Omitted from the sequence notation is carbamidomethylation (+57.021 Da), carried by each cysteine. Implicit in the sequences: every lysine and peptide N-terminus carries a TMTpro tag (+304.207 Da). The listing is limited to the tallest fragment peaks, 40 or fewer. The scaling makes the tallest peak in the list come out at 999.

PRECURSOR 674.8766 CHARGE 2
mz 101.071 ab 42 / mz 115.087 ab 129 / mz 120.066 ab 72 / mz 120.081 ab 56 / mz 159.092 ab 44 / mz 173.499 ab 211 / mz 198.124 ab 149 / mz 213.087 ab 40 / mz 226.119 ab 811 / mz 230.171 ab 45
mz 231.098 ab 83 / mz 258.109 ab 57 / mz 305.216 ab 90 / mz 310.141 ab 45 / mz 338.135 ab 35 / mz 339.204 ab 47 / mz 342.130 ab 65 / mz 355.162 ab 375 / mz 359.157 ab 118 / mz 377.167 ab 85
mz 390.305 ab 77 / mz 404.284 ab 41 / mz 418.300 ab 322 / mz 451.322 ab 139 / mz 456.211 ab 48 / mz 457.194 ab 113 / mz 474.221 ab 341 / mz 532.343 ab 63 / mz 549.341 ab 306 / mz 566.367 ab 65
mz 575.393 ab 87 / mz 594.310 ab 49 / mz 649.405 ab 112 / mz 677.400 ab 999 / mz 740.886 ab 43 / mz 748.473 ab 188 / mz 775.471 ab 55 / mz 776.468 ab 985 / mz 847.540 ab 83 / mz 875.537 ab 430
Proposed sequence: LMQVVPQET (near certain, 99%)
Modified residues: only the fixed ones | Mass error: -0.5 ppm | Cleavages seen: 7 of 8 | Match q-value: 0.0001 | Source protein: Large neutral amino acids transporter small subunit 1 (Slc7a5, Q9Z127) | Taxon: Mus musculus | Measured neutral mass: 1347.739 Da
Annotation: 101.071 -> immonium Q, 120.066 -> y1, 198.124 -> int(PQ-CO), 226.119 -> int(PQ), 231.098 -> y2-H2O, 258.109 -> int(QE), 305.216 -> whole tag, 355.162 -> int(PQE), 359.157 -> y3-H2O, 377.167 -> y3, 390.305 -> a1, 418.300 -> b1, 456.211 -> y4-H2O, 457.194 -> y4-NH3, 474.221 -> y4, 549.341 -> b2, 649.405 -> a3, 677.400 -> b3, 748.473 -> a4, 776.468 -> b4, 847.540 -> a5, 875.537 -> b5

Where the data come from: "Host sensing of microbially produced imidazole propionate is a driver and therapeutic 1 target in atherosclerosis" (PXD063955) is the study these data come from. The sample was prepared from Mus musculus. Cells lysed in 2% SDS/TCEP buffer with protease and phosphatase inhibitors, boiled, clarified; protein digested and analysed by LC-MS/MS on an Orbitrap Fusion, likely isobaric-labelled multiplexes with peptide fractions. Digested with trypsin. Acquisition details: instrument Orbitrap Fusion, fragmentation HCD.